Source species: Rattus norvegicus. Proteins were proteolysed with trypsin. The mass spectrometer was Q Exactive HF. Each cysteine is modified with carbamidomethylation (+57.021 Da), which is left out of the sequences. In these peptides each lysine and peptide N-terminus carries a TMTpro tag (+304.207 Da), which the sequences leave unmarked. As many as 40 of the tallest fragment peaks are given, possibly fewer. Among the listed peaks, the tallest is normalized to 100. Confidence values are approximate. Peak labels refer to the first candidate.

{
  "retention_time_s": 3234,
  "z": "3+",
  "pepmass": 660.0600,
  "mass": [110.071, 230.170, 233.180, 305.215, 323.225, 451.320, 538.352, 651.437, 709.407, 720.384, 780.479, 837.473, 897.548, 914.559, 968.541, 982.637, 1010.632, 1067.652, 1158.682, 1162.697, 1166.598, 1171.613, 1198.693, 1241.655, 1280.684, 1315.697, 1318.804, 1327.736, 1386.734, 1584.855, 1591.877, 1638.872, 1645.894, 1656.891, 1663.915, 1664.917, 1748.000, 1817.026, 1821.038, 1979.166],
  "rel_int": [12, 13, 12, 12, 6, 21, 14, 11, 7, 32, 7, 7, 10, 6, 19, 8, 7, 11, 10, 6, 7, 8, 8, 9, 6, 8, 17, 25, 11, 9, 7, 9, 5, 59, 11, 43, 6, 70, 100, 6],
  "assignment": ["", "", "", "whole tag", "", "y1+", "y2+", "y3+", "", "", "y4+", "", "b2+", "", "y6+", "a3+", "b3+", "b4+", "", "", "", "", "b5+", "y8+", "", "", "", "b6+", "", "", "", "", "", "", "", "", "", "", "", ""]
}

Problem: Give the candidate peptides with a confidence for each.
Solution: KCIGMELSK (confident)

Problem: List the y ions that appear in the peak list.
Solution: y1, y2, y3, y4, y6 and y8.

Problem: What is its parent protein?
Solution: Oxysterol-binding protein-related protein 1 (Osbpl1a, Q8K4M9), residues 555 to 563.